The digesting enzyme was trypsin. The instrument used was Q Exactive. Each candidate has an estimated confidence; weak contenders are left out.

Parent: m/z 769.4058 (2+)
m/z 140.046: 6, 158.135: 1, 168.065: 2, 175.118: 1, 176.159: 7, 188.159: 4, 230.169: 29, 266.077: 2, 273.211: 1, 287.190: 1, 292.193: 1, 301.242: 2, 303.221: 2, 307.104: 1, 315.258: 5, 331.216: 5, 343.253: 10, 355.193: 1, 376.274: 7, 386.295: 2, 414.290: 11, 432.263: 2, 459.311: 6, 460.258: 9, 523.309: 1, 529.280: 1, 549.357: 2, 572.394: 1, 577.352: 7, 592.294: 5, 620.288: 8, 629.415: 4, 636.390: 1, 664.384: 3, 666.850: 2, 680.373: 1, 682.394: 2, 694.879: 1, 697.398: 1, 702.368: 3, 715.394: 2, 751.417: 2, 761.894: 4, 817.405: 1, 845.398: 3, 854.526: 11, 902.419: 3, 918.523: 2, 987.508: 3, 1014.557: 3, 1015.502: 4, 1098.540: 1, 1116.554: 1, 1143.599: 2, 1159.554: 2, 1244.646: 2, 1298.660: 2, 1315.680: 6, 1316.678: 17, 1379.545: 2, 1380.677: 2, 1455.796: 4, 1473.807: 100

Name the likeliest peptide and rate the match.
(tmt)-TEC(cam)PQGLM(ox)K(tmt)
Estimated confidence: 99%

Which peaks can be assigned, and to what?
mz,ion
230.169,tag ion
854.526,y6-CH4SO+
460.258,b2+
620.288,b3+
376.274,y1+
459.311,y2-CH4SO+
331.216,b1+
592.294,a3+
629.415,y4-CH4SO+
1015.502,b7+
1014.557,y7-CH4SO+
845.398,b5+
987.508,a7+
902.419,b6+
303.221,a1+
432.263,a2+
1143.599,y8-CH4SO+
918.523,y6+
1098.540,b8-CH4SO+
817.405,a5+
572.394,y3-CH4SO+
636.390,y3+
523.309,y2+

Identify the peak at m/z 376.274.
Assignment for m/z 376.274: y1+, i.e. the last residue (K), charge 1+.

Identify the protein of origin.
EGF-like domain-containing protein (NEMVEDRAFT_v1g216821, A7SSL3), residues 186 to 194.